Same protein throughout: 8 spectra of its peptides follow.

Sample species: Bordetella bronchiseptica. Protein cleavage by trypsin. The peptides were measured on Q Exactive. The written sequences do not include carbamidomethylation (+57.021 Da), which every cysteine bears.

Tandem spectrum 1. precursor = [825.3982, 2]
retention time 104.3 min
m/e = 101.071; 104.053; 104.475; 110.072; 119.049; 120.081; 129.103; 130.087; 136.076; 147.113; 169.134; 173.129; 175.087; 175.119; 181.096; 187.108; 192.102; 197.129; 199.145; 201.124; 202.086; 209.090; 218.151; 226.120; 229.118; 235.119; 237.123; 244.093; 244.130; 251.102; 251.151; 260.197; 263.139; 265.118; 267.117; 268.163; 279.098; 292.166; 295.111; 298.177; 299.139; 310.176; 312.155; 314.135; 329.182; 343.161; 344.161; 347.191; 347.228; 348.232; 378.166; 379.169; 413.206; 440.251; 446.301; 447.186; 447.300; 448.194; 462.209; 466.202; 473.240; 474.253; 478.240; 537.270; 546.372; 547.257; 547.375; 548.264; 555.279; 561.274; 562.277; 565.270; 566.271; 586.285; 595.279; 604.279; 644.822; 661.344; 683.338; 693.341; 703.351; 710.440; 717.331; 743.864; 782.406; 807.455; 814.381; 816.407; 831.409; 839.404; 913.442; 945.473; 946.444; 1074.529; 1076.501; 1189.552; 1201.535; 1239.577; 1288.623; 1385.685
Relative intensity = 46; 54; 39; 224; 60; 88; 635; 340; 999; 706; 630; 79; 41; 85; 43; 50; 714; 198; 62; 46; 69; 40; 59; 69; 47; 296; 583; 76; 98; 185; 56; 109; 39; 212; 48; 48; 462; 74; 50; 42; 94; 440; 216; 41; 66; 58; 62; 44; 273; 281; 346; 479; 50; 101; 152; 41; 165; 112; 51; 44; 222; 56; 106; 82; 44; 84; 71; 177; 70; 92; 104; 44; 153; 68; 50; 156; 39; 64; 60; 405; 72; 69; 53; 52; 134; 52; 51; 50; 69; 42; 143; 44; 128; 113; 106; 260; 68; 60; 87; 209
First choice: YTPVDKDQVMYYK, very high
Assignments: 101.071: imm(Q) | 104.053: imm(M) | 129.103: y1-H2O | 130.087: y1-NH3 | 136.076: imm(Y) | 147.113: y1 | 237.123: a2 | 265.118: b2 | 292.166: y2-H2O | 298.177: internal TPV | 310.176: y2 | 312.155: internal PVD | 343.161: internal DQV | 344.161: b3-H2O | 413.206: internal TPVD | 440.251: internal PVDK | 473.240: y3 | 555.279: internal PVDKD | 586.285: y9-H2O^2 | 595.279: y9^2 | 604.279: y4 | 644.822: y10^2 | 683.338: internal PVDKDQ | 693.341: y11^2 | 703.351: y5 | 743.864: y12^2 | 814.381: y6-NH3 | 831.409: y6 | 946.444: y7 | 1074.529: y8 | 1189.552: y9 | 1288.623: y10 | 1385.685: y11

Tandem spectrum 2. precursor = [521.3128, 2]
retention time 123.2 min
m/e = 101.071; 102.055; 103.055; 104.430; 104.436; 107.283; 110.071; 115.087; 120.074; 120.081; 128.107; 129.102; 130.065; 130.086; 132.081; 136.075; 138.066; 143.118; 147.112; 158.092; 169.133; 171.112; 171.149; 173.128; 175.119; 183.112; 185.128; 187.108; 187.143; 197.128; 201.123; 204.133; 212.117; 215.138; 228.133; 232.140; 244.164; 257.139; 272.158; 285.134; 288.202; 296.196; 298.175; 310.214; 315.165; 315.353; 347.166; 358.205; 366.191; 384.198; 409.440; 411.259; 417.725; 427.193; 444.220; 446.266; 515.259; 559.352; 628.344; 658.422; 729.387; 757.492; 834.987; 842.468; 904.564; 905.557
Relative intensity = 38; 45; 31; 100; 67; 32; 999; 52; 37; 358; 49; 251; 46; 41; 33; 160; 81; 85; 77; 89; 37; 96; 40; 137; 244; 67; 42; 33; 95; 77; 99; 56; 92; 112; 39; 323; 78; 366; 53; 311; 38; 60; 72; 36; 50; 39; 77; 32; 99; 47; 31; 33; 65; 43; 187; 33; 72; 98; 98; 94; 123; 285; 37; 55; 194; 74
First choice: HFVVLASLR, very high
Assignments: 110.071: imm(H) | 120.081: imm(F) | 158.092: y1-NH3 | 173.128: internal SL-CO | 175.119: y1 | 183.112: internal SL-H2O | 185.128: internal LA | 201.123: internal SL | 257.139: a2 | 272.158: internal LAS | 285.134: b2 | 288.202: y2 | 358.205: y3-NH3 | 366.191: b3-H2O | 384.198: b3 | 446.266: y4 | 559.352: y5 | 658.422: y6 | 757.492: y7 | 904.564: y8

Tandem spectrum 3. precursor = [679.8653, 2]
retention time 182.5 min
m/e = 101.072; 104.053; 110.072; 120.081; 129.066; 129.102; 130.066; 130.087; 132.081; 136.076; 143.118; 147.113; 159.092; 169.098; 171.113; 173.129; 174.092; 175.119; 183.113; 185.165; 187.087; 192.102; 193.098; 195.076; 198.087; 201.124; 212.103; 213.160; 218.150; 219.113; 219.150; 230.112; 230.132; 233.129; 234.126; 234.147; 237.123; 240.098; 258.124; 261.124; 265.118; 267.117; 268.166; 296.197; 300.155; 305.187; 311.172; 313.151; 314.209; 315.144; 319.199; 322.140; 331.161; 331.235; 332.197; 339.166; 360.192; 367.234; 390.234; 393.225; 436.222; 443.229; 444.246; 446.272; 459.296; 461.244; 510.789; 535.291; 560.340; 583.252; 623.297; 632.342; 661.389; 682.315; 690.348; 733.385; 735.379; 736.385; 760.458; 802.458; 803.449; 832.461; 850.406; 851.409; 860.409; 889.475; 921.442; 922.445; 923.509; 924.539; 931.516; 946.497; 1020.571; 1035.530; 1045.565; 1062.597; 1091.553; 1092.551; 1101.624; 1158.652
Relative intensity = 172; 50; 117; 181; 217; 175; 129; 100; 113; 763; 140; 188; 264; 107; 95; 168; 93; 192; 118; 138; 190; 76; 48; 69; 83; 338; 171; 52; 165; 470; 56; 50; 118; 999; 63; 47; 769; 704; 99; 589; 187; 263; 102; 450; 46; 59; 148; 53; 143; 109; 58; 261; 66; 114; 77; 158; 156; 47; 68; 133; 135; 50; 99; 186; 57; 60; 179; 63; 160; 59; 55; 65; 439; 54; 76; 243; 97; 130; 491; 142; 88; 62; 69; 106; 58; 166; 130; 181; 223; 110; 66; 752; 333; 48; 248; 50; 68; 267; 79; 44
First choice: [Gln->pyro-Glu]-QQVPYVTTQLAK, high
Assignments: 101.072: imm(Q) | 129.102: y1-H2O | 130.087: y1-NH3 | 136.076: imm(Y) | 147.113: y1 | 201.124: y2-NH3 | 212.103: a2 | 218.150: y2 | 240.098: b2 | 311.172: a3 | 313.151: internal TTQ-H2O | 314.209: y3-NH3 | 322.140: b3-NH3 | 331.161: internal TTQ | 331.235: y3 | 339.166: b3 | 360.192: internal VPY | 436.222: b4 | 444.246: internal TTQL | 459.296: y4 | 510.789: y9^2 | 560.340: y5 | 661.389: y6 | 690.348: internal PYVTTQ | 760.458: y7 | 1020.571: y9 | 1101.624: y10-H2O
Looks chimeric with: TYGLADINDAFR (2+, m/z 678.33): 175.119: y1 | 265.118: b2 | 393.225: y3 | 735.379: y6 | 850.406: y7 | 921.442: y8 | 1091.553: y10

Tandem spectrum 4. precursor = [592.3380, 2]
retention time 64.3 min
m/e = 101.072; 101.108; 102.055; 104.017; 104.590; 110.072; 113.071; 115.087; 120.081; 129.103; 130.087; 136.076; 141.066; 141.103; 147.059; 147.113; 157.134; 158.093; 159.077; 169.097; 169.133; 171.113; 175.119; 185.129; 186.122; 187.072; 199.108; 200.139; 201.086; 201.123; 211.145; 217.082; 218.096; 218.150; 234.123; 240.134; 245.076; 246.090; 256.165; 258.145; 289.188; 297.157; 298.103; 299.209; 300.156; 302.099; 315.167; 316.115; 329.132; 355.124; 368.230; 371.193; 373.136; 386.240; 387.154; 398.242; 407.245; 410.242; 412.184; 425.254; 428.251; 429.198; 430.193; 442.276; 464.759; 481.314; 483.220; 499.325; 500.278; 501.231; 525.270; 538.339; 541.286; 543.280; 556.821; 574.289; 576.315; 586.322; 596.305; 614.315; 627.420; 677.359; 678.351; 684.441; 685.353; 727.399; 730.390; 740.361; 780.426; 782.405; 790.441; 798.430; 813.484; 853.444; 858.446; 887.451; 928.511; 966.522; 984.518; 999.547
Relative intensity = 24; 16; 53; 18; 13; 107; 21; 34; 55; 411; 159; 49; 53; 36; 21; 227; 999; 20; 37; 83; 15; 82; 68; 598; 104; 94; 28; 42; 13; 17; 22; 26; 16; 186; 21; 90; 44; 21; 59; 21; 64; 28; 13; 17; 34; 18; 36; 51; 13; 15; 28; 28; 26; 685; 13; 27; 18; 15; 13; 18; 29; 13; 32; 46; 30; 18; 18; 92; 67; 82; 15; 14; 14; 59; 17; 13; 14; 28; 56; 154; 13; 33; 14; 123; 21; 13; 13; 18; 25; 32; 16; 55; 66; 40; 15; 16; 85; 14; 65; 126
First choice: ALADEGKIPAAK, very high
Assignments: 101.108: imm(K) | 102.055: imm(E) | 129.103: y1-H2O | 130.087: y1-NH3 | 141.103: internal PA-CO | 147.113: y1 | 157.134: a2 | 159.077: internal AD-CO | 169.097: internal PA | 185.129: b2 | 186.122: internal GK | 187.072: internal AD | 200.139: y2-H2O | 201.123: y2-NH3 | 211.145: internal IP | 217.082: internal DE-CO | 218.150: y2 | 240.134: internal PAA | 245.076: internal DE | 256.165: b3 | 289.188: y3 | 297.157: internal EGK-H2O | 298.103: internal ADE-H2O | 299.209: internal GKI | 300.156: internal LAD | 302.099: internal DEG | 315.167: internal EGK | 316.115: internal ADE | 368.230: y4-H2O | 371.193: b4 | 373.136: internal ADEG | 386.240: y4 | 398.242: y8-H2O^2 | 407.245: y8^2 | 428.251: internal EGKI | 429.198: internal LADE | 430.193: internal DEGK | 464.759: y9^2 | 499.325: y5 | 500.278: y10^2 | 556.821: y11^2 | 627.420: y6 | 684.441: y7 | 685.353: b7 | 780.426: b8-H2O | 798.430: b8 | 813.484: y8 | 928.511: y9 | 966.522: b10 | 999.547: y10

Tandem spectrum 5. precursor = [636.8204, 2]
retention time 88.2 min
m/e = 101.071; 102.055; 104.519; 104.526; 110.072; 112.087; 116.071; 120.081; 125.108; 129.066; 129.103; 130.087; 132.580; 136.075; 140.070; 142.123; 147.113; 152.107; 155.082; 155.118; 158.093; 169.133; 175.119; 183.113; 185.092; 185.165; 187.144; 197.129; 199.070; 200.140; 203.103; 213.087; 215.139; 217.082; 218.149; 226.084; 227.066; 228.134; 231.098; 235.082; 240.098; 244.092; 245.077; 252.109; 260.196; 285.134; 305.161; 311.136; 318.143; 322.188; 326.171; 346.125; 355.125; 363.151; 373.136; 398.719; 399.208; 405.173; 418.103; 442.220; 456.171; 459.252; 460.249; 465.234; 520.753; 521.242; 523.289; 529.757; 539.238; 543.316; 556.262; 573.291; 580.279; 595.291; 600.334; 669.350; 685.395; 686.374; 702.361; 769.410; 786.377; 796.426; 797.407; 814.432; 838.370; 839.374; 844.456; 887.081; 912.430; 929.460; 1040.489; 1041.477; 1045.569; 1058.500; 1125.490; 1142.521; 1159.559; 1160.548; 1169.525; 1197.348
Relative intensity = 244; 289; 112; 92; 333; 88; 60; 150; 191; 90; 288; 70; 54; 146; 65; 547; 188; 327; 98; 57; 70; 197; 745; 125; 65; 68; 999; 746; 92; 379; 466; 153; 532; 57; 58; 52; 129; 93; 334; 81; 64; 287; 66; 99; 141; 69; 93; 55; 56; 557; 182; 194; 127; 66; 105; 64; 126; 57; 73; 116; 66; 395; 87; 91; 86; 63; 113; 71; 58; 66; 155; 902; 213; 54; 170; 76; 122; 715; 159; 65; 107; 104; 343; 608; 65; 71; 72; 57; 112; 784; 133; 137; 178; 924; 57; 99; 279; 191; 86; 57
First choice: LTEDQLNHFR, very high
Assignments: 101.071: imm(Q) | 102.055: imm(E) | 110.072: imm(H) | 112.087: imm(R-NH3) | 120.081: imm(F) | 158.093: y1-NH3 | 175.119: y1 | 187.144: a2 | 197.129: b2-H2O | 200.140: internal LN-CO | 203.103: internal TE-CO | 213.087: internal TE-H2O | 215.139: b2 | 217.082: internal ED-CO | 227.066: internal ED-H2O | 228.134: internal LN | 231.098: internal TE | 244.092: internal DQ | 245.077: internal ED | 252.109: internal NH | 285.134: internal HF | 305.161: y2-NH3 | 322.188: y2 | 326.171: b3-H2O | 346.125: internal TED | 355.125: internal EDQ-H2O | 373.136: internal EDQ | 399.208: y6-NH3^2 | 442.220: y3-NH3 | 459.252: y3 | 465.234: y7^2 | 520.753: y8-H2O^2 | 521.242: y8-NH3^2 | 529.757: y8^2 | 556.262: y4-NH3 | 573.291: y4 | 580.279: y9^2 | 669.350: y5-NH3 | 686.374: y5 | 797.407: y6-NH3 | 814.432: y6 | 912.430: y7-NH3 | 929.460: y7 | 1040.489: y8-H2O | 1041.477: y8-NH3 | 1058.500: y8 | 1142.521: y9-NH3 | 1159.559: y9

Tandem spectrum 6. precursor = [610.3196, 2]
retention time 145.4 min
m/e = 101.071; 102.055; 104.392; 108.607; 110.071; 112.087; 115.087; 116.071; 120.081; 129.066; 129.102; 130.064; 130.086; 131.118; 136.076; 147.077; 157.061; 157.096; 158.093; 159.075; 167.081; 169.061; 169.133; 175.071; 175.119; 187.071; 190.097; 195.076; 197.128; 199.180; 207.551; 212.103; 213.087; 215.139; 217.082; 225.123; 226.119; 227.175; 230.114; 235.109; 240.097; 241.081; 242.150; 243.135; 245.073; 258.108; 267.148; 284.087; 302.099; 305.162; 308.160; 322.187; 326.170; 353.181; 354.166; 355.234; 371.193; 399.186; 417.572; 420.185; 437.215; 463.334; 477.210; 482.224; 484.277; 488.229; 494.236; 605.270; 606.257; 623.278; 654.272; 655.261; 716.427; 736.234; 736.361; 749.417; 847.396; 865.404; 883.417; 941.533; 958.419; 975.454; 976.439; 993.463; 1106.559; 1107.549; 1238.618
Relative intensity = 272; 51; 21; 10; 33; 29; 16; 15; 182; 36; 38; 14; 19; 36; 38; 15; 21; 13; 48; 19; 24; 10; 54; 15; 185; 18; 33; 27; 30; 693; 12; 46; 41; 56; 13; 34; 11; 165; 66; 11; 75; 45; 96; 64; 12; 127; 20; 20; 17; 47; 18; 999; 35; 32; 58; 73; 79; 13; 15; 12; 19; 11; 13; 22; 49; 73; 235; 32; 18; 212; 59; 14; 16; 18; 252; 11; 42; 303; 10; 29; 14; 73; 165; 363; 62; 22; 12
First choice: IIQELEGDFR, very high
Assignments: 101.071: imm(Q) | 102.055: imm(E) | 112.087: imm(R-NH3) | 120.081: imm(F) | 158.093: y1-NH3 | 159.075: internal EG-CO | 169.061: internal EG-H2O | 175.119: y1 | 187.071: internal EG | 199.180: a2 | 215.139: internal EL-CO | 225.123: internal EL-H2O | 227.175: b2 | 230.114: internal QE-CO | 240.097: internal QE-H2O | 242.150: internal IQ | 243.135: internal EL | 258.108: internal QE | 284.087: internal EGD-H2O | 302.099: internal EGD | 305.162: y2-NH3 | 322.187: y2 | 353.181: internal IQE-H2O | 355.234: b3 | 371.193: internal IQE | 420.185: y3-NH3 | 437.215: y3 | 477.210: y4-NH3 | 484.277: b4 | 488.229: y8-H2O^2 | 494.236: y4 | 605.270: y5-H2O | 606.257: y5-NH3 | 623.278: y5 | 736.361: y6 | 847.396: y7-H2O | 865.404: y7 | 975.454: y8-H2O | 976.439: y8-NH3 | 993.463: y8

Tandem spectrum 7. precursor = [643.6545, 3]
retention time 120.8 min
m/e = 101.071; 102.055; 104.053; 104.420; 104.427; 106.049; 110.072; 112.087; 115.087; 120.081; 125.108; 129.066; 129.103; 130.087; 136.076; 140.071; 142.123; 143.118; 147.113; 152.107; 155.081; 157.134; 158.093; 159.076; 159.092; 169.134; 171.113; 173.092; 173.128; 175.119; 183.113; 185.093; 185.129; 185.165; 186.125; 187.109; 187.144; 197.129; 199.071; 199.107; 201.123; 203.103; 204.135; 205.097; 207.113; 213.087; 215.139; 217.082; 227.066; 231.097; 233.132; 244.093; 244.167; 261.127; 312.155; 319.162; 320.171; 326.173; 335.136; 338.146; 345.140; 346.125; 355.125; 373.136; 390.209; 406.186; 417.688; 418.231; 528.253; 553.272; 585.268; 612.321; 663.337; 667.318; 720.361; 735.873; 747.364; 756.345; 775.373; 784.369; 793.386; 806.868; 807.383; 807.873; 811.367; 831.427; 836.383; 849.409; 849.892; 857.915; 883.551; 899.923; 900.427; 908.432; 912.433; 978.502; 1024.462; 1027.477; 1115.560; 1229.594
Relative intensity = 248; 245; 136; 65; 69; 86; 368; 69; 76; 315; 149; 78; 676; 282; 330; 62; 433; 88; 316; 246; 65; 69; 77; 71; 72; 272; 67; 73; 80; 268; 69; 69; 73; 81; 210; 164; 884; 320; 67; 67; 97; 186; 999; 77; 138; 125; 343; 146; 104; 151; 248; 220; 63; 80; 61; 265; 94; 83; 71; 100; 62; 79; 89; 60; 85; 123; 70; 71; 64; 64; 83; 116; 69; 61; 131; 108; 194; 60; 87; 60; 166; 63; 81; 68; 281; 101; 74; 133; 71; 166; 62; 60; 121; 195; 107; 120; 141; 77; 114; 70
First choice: LTEDQLNHFRQEVDGK, very high
Assignments: 101.071: imm(Q) | 102.055: imm(E) | 110.072: imm(H) | 112.087: imm(R-NH3) | 120.081: imm(F) | 129.103: y1-H2O | 130.087: y1-NH3 | 147.113: y1 | 186.125: y2-H2O | 187.109: y2-NH3 | 187.144: a2 | 197.129: b2-H2O | 204.135: y2 | 215.139: b2 | 319.162: y3 | 326.173: b3-H2O | 346.125: internal TED | 355.125: internal EDQ-H2O | 373.136: internal EDQ | 418.231: y4 | 663.337: y11-NH3^2 | 735.873: y12^2 | 747.364: b12-H2O^2 | 784.369: y13-H2O^2 | 793.386: y13^2 | 831.427: y7 | 849.409: y14-NH3^2 | 857.915: y14^2 | 899.923: y15-NH3^2 | 900.427: y15-NH3^2 M+1 | 908.432: y15^2 | 978.502: y8 | 1115.560: y9 | 1229.594: y10

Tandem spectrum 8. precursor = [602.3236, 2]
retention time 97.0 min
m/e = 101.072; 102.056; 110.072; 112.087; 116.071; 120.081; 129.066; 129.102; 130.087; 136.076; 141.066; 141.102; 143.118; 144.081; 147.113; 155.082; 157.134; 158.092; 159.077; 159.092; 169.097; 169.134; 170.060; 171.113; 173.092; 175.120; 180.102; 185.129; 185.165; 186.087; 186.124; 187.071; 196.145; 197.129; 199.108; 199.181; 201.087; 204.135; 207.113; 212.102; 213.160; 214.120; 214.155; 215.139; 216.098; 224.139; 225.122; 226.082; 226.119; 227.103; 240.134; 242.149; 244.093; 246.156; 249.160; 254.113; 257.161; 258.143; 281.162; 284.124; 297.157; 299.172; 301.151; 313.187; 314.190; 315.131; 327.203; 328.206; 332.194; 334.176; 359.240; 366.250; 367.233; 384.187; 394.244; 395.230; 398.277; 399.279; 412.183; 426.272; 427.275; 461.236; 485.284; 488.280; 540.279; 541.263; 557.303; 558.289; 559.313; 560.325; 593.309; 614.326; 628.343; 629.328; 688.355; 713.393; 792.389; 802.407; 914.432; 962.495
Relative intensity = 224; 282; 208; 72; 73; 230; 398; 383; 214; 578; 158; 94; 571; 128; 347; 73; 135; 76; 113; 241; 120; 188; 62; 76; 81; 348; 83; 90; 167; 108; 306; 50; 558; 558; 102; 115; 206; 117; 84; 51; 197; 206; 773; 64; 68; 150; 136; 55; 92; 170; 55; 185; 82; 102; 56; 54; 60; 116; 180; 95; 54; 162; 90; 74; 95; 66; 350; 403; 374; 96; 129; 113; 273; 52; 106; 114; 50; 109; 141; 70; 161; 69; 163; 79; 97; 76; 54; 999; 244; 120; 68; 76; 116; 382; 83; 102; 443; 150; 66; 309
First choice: QIGIYAPEGQK, very high
Assignments: 101.072: a1 | 102.056: imm(E) | 129.102: y1-H2O | 130.087: y1-NH3 | 136.076: imm(Y) | 147.113: y1 | 214.155: a2 | 224.139: b2-H2O | 225.122: b2-NH3 | 242.149: b2 | 257.161: y2-H2O | 258.143: y2-NH3 | 281.162: b3-H2O | 284.124: internal PEG | 299.172: b3 | 315.131: internal EGQ | 332.194: y3 | 334.176: internal GIY | 394.244: b4-H2O | 395.230: b4-NH3 | 412.183: internal PEGQ | 461.236: y4 | 540.279: y5-H2O | 541.263: y5-NH3 | 557.303: b5-H2O | 558.289: y5 | 628.343: b6-H2O | 629.328: y6 | 792.389: y7 | 962.495: y9

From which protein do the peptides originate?
Pyruvate dehydrogenase E1 component (aceE, A0ABR4RFW5).

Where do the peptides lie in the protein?
LTEDQLNHFR (168-177), LTEDQLNHFRQEVDGK (168-183), IIQELEGDFR (285-294), QIGIYAPEGQK (547-557), YTPVDKDQVMYYK (558-570), QQVPYVTTQLAK (795-806), HFVVLASLR (861-869), ALADEGKIPAAK (870-881).

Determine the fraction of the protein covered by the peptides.
Out of 901 residues, 83; that is 9%.